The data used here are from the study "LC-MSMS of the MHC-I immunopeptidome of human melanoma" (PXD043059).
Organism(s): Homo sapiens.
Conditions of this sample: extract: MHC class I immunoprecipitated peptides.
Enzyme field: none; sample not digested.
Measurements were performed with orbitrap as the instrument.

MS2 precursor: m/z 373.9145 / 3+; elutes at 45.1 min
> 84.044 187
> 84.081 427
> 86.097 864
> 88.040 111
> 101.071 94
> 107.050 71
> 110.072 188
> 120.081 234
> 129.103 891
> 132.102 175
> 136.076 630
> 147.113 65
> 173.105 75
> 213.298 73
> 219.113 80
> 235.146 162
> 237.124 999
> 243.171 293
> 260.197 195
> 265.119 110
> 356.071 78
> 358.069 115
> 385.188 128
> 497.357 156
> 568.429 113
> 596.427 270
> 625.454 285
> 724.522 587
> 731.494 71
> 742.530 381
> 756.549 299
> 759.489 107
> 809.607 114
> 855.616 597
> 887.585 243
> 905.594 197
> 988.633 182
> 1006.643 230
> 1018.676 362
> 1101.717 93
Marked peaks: 84.081 [immonium K-NH3]; 86.097 [immonium L/I]; 132.102 [y(1)]; 136.076 [immonium Y]; 237.124 [a(2)]; 243.171 [y(2)-NH3]; 260.197 [y(2)]; 265.119 [b(2)]; 497.357 [int(VKRL)]; 756.549 [y(6)]; 855.616 [y(7)]; 988.633 [b(8)]; 1018.676 [y(8)]
Candidates, best first:
1. TYVKRLVKI (very strong, 99%)
Modified residues: none | Calculated mass: 1118.7176 Da | Precursor mass error: +3.7 ppm | Intensity explained: 50% | Backbone bonds with an ion: 5 of 8 | Protein: Guanine nucleotide-binding protein subunit alpha-13 (GNA13, Q14344) | Protein positions: 43-51 | Taxon: Homo sapiens | Precursor neutral mass: 1118.722 Da